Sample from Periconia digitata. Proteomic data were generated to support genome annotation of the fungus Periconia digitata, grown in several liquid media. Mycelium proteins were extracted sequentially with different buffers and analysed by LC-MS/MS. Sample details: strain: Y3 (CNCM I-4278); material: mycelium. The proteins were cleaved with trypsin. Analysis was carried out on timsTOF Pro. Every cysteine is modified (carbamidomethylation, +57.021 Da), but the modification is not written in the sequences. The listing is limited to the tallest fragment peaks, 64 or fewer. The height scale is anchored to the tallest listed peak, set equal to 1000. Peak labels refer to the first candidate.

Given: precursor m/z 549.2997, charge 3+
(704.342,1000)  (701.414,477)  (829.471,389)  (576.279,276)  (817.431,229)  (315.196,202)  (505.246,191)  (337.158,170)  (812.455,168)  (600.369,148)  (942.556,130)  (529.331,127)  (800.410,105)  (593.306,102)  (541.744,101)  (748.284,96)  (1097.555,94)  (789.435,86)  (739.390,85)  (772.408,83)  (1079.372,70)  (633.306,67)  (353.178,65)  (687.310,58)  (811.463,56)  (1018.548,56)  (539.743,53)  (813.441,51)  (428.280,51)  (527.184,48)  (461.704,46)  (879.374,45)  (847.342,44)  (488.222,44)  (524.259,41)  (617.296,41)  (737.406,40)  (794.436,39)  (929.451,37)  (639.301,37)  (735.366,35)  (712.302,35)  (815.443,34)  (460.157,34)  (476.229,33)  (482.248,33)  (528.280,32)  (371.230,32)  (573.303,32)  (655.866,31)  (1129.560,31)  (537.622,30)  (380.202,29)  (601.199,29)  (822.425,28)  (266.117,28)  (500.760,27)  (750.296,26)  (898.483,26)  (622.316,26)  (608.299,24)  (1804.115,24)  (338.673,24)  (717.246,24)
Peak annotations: 315.196 -> y3, 337.158 -> b3, 428.280 -> y4, 488.222 -> b5-NH3, 505.246 -> b5, 529.331 -> y5, 576.279 -> b6, 600.369 -> y6, 687.310 -> b7-NH3, 701.414 -> y7, 704.342 -> b7, 789.435 -> a8, 800.410 -> b8-NH3, 811.463 -> y8-H2O, 812.455 -> y8-NH3, 817.431 -> b8, 829.471 -> y8, 942.556 -> y9
Call: AHQPAAQIQTATIPAK
P(correct): 99%
Also possible: nothing close
Intensity explained: 66%
Bond coverage: 10 of 15
Protein: Ribosomal eL28/Mak16 domain-containing protein (PDIGIT_LOCUS6540, A0A9W4XIS7)
Position in protein: 105-120
Observed mass: 1644.877 Da
Order taken from the database: A1-Q3, P4-A5, P14-K16